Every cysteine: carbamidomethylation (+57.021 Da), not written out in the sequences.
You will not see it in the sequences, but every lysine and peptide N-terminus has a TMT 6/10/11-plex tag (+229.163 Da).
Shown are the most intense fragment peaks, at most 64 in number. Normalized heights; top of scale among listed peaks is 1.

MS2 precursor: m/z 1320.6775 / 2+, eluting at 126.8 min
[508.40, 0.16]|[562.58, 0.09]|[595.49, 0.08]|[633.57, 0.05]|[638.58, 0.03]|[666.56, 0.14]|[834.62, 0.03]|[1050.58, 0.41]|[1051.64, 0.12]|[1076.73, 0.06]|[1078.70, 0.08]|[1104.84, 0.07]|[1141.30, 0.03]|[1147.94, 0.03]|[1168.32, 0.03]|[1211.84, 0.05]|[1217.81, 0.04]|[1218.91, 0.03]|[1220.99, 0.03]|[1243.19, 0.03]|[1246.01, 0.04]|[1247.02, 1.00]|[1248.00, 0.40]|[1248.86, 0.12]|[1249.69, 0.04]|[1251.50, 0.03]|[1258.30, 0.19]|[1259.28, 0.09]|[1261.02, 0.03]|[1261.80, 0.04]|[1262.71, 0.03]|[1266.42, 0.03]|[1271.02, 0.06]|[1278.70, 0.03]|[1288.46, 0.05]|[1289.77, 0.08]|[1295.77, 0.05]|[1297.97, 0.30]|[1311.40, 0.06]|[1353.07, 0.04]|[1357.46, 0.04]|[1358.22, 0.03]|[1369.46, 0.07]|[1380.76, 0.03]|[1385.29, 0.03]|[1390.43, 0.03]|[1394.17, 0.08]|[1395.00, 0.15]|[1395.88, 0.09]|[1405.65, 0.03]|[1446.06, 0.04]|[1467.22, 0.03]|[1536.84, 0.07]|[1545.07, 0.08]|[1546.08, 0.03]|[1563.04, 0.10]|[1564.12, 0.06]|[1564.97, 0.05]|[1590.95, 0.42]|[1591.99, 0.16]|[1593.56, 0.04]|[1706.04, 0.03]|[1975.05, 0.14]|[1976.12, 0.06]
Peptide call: YDSAPATDGSGTALGWT(fo)VAWK (very likely, 85%)
Mods: formylation on T17; Calculated mass: 2639.3273 Da; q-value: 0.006; Source protein: Streptavidin (P22629); Position in protein: 84-104; Neutral mass: 2639.340 Da; Order not fixed by the main ion series: Y1-D2, P5-A6, G9-G11, T12-A13, G15-V18, W20-K21
Annotated peaks: 562.58 [y(2)], 633.57 [y(3)], 1104.84 [y(7)], 1217.81 [y(8)], 1590.95 [y(13)], 1706.04 [y(14)], 1975.05 [y(17)], 508.40 [b(2)], 595.49 [b(3)], 666.56 [b(4)], 834.62 [b(6)], 1050.58 [b(8)], 1251.50 [b(11)], 1536.84 [b(14)], 1405.65 [b(13)-H2O], 638.58 [a(4)], 1051.64 [b(8)+i], 1218.91 [y(8)+i], 1591.99 [y(13)+i], 1976.12 [y(17)+i]

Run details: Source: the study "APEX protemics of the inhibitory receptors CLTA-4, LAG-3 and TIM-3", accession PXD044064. Sample source (organism): Mus musculus. Experimental condition: strain: CL4 TCR transgenic BALB/c; material: CD8+ cytotoxic T cells; medium: IL-2 medium; extract: streptavidin pull-down of APEX2 biotinylated proteins. Proteolysis was carried out with trypsin. The measurements used Orbitrap Fusion as the mass spectrometer and CID for fragmentation. Fragment masses are of low resolution, good to about 0.5 m/z.